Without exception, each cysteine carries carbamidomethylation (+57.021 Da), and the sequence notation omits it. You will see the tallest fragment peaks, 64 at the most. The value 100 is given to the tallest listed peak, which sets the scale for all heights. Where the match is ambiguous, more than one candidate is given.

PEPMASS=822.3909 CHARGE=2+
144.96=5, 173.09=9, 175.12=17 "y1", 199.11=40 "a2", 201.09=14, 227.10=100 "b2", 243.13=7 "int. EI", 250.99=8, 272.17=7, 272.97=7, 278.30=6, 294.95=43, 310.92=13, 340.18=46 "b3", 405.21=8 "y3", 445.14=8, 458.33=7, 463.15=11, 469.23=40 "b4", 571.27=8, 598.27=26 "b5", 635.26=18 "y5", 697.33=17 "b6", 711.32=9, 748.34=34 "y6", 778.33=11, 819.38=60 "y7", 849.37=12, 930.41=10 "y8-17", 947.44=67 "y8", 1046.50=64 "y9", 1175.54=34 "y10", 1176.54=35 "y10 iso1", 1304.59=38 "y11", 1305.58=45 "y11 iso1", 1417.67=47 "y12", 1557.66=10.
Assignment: PEIEEVQALDDTER
ID confidence: 99%
Modifications: none | Molecular formula: C68H110N18O29 | Monoisotopic mass: 1642.7686 Da | Bond coverage: 10 of 13 | Protein: Deoxyuridine 5'-triphosphate nucleotidohydrolase, mitochondrial (DUT, P33316) | Location: 228-241 | Precursor neutral mass: 1642.767 Da | Stretches of unproven order: P1-E2, T12-E13

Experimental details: The sample material stems from Homo sapiens. Fragmented using HCD.